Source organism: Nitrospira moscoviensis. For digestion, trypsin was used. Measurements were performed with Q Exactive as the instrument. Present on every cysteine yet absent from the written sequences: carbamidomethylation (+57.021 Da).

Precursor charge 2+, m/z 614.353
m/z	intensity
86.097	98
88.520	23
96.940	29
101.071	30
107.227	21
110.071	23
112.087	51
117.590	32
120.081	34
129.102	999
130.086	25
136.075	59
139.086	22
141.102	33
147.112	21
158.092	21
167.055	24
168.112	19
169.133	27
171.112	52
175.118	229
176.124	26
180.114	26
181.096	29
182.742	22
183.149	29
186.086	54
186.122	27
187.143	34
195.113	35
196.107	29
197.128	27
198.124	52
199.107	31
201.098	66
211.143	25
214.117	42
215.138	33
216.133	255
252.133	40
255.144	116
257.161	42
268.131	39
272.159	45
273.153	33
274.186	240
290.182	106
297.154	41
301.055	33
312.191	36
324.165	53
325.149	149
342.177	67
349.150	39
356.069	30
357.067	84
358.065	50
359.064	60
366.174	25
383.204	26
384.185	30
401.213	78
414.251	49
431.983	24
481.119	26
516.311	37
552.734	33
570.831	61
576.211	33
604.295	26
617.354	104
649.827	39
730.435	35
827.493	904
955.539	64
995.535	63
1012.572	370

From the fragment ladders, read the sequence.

Converting the precursor at m/z 614.353 (2+) to neutral mass gives 1226.691 Da.

y series, reading in from the C-terminus, initial value water plus a proton (19.018):
y1 175.118: +156.100 = R
y2 274.186: +99.068 = V
y4 516.311: +242.125 = a mass that would fit E + L/I, or K + N
y5 617.354: +101.043 = T
y6 730.435: +113.081 = L/I
y7 827.493: +97.058 = P
y8 955.539: +128.046 = Q
y9 1012.572: +57.033 = G
The last y ion falls 215.13 short of MH+, which corresponds to a mass that would fit K + S

b series, reading in from the N-terminus, initial value a proton (1.007):
b2 216.133: +215.126 = a mass that would fit K + S
b3 273.153: +57.020 = G
b4 401.213: +128.060 = Q

These singly charged ions give only part of the sequence: [215.126 Da]GQPLT[242.125 Da]VR. Leu and Ile weigh the same, so both are written L.

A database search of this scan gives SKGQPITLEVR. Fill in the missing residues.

215.126: SK, 215.127 by calculation
242.125: LE, 242.127 by calculation
The peptide's calculated mass is 1226.698 Da.

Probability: 0.99
Peak assignments: 86.10 Imm-L/I, 101.07 Imm-Q, 112.09 Imm-R-NH3, 158.09 y1-NH3, 175.12 y1, 176.12 y1 iso1, 183.15 internal PI-CO, 186.09 internal GQ, 186.12 internal KG, 187.14 internal IT-CO, 197.13 internal IT-H2O, 198.12 b2-H2O, 199.11 b2-NH3, 211.14 internal PI, 215.14 internal IT, 216.13 b2, 255.14 b3-H2O, 257.16 y2-NH3, 273.15 b3, 274.19 y2, 312.19 internal PIT, 383.20 b4-H2O, 384.19 b4-NH3, 401.21 b4, 414.25 y7²⁺, 516.31 y4, 570.83 y10²⁺, 617.35 y5, 730.44 y6, 827.49 y7, 955.54 y8, 995.54 y9-NH3, 1012.57 y9